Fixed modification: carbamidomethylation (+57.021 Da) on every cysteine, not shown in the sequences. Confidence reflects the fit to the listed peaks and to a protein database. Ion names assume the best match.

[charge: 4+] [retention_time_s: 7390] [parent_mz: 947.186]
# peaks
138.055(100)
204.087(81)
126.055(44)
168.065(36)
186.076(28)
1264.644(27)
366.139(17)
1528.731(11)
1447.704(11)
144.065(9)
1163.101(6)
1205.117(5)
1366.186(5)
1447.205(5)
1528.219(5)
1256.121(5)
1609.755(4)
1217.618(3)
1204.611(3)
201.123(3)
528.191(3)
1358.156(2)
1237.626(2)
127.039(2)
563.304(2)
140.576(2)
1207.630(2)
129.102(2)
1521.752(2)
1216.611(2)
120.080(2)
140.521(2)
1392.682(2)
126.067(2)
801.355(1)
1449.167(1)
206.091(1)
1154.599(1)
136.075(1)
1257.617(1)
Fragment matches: none made
Candidate: unassigned
Measured neutral mass: 3784.715 Da

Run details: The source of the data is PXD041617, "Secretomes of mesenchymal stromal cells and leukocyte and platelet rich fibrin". This sample is of Homo sapiens origin. Conditions of this sample: material: L-PRF conditioned medium; extract: conditioned medium, 3 kDa ultrafiltration. Protein cleavage by trypsin. Acquisition: HCD on LTQ Orbitrap Elite.